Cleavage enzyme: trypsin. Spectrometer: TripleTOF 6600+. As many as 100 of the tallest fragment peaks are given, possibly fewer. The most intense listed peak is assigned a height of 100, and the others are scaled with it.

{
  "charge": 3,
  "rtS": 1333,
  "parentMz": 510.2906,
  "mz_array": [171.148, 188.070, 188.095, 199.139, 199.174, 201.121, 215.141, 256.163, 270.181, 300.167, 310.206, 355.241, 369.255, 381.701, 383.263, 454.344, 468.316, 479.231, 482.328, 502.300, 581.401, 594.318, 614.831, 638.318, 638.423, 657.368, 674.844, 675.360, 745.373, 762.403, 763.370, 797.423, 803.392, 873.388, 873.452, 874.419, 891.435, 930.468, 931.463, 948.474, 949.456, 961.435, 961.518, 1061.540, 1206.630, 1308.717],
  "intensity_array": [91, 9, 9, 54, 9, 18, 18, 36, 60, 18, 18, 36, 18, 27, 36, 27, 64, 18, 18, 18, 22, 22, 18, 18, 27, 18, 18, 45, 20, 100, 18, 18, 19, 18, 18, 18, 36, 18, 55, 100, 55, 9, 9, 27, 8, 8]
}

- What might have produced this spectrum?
  VVGVILGESNSDVIK (confidence 0.99)

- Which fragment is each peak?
  675.360 (y(6)), 762.403 (y(7) +S), 381.701 (y(7)²⁺), 891.435 (y(8) +E), 948.474 (y(9) +G), 1061.540 (y(10) +L), 256.163 (b(3) +VVG), 355.241 (b(4) +V), 468.316 (b(5) +I), 581.401 (b(6) +L), 638.423 (b(7) +G), 657.368 (y(6)-H2O), 745.373 (y(7)-NH3), 874.419 (y(8)-NH3), 930.468 (y(9)-H2O), 171.148 (a(2)), 270.181 (internal GVI), 383.263 (internal GVIL)

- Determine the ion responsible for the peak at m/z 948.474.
  mz=948.474; ion=y(9); description=the last 9 residues (GESNSDVIK), charge 1+

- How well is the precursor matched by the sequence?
  Taking 510.2909 as the calculated m/z, the error equals -0.6 ppm.